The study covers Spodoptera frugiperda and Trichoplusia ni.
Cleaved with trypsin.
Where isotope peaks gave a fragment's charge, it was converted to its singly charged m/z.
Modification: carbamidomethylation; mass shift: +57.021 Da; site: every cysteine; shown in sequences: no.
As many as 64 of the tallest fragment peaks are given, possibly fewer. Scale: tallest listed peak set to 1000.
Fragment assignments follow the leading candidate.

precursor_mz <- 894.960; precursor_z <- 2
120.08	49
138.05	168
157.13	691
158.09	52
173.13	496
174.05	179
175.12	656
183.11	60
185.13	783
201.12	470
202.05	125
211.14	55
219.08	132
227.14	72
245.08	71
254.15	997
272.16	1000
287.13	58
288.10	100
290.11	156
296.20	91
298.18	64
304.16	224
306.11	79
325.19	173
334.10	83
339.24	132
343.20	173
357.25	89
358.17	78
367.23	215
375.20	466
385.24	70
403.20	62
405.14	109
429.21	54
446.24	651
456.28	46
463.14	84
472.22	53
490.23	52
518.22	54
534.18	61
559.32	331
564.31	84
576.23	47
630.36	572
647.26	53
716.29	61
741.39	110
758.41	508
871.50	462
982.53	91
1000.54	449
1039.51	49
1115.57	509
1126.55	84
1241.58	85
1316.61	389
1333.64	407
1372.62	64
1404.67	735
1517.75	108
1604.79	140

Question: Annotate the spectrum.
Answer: [(175.12, "y1"), (304.16, "y2"), (375.20, "y3"), (446.24, "y4"), (559.32, "y5"), (630.36, "y6"), (758.41, "y7"), (871.50, "y8"), (1000.54, "y9"), (1115.57, "y10"), (1333.64, "y11"), (1404.67, "y12"), (1517.75, "y13"), (1604.79, "y14"), (185.13, "b2"), (272.16, "b3"), (385.24, "b4"), (456.28, "b5"), (158.09, "y1-NH3"), (287.13, "y2-NH3"), (358.17, "y3-NH3"), (429.21, "y4-NH3"), (741.39, "y7-NH3"), (982.53, "y9-H2O"), (1316.61, "y11-NH3"), (254.15, "b3-H2O"), (367.23, "b4-H2O"), (157.13, "a2"), (357.25, "a4"), (173.13, "internal LS-CO"), (183.11, "internal LS-H2O"), (201.12, "internal LS"), (245.08, "internal DE"), (290.11, "internal AW[Dioxidation]"), (306.11, "internal W[Dioxidation]D-CO"), (334.10, "internal W[Dioxidation]D"), (403.20, "internal LAW[Dioxidation]"), (405.14, "internal AW[Dioxidation]D"), (463.14, "internal W[Dioxidation]DE"), (490.23, "internal SLAW[Dioxidation]"), (518.22, "internal LAW[Dioxidation]D"), (534.18, "internal AW[Dioxidation]DE"), (576.23, "internal W[Dioxidation]DEL")]

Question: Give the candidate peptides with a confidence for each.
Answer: ALSLAW[Dioxidation]DELQALAAER - 0.90

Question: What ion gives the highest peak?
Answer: mz=272.16; ion=b3; description=the first 3 residues (ALS), charge 1+

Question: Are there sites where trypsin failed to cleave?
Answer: Missed sites: 0.